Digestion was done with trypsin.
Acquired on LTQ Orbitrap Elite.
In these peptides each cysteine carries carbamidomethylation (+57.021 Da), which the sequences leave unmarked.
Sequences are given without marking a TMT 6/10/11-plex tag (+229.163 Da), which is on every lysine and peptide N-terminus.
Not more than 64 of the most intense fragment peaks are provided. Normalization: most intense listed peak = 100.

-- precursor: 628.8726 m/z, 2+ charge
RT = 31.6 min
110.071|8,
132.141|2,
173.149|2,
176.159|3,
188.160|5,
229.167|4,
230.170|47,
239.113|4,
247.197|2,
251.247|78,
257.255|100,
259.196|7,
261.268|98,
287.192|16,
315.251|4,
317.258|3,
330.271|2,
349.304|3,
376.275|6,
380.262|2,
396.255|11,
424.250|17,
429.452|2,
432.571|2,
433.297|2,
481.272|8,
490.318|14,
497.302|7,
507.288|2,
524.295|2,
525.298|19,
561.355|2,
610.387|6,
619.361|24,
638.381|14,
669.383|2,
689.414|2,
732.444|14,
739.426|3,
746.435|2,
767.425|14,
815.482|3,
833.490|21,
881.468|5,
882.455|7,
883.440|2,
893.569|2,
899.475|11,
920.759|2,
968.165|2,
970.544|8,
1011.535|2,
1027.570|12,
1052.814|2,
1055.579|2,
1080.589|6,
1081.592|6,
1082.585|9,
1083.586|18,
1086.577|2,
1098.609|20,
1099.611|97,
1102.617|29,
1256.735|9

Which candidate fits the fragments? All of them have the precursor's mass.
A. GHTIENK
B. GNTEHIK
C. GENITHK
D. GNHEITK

Final answer: A, GHTIENK. b and y ions matched: 12 for A, 4 for B, 4 for C and 4 for D.

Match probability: 0.99
Fragment assignments: 110.071 imm. H, 230.170 whole tag, 259.196 a1, 287.192 b1, 376.275 y1, 396.255 a2, 424.250 b2, 490.318 y2, 497.302 a3, 507.288 b3-H2O, 525.298 b3, 610.387 a4, 619.361 y3, 638.381 b4, 732.444 y4, 739.426 a5, 767.425 b5, 815.482 y5-H2O, 833.490 y5, 881.468 b6, 970.544 y6, 1256.735 precursor